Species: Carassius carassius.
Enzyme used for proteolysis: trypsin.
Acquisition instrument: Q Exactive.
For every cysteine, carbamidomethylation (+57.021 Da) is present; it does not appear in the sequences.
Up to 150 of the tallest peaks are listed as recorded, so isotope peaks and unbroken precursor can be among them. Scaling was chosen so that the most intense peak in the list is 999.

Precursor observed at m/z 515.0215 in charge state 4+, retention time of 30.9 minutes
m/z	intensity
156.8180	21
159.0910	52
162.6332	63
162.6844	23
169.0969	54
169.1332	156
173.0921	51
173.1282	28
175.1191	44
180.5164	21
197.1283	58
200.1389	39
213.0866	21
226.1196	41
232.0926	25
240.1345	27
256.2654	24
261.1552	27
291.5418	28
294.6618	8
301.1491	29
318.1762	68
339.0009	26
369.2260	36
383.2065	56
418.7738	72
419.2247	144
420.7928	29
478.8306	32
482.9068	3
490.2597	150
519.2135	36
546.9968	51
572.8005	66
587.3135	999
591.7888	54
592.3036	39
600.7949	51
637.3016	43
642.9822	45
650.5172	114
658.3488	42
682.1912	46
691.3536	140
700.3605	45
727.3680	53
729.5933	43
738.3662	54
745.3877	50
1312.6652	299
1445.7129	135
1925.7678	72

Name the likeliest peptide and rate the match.
AKPVWYAGRDPASAPATGNK
Est. probability: 99%
Close rivals: none found

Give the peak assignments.
imm. W at 159.0910, int(PA) at 169.0969, int(PV-CO) at 169.1332, int(AT) at 173.0921, int(PV) at 197.1283, b2 at 200.1389, int(DP) at 213.0866, int(APA) at 240.1345, y2 at 261.1552, y3-NH3 at 301.1491, y3 at 318.1762, int(PVW) at 383.2065, y4 at 419.2247, y5 at 490.2597, b10^2 at 572.8005, y6 at 587.3135, y7 at 658.3488, b13-H2O^2 at 691.3536, b13^2 at 700.3605, y8-H2O at 727.3680, y15^2 at 738.3662, y8 at 745.3877, b12 at 1312.6652

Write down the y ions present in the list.
y2, y3, y4, y5, y6, y7, y8 and y15.

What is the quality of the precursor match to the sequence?
Error in ppm: +3.8 (calculated m/z 515.0195).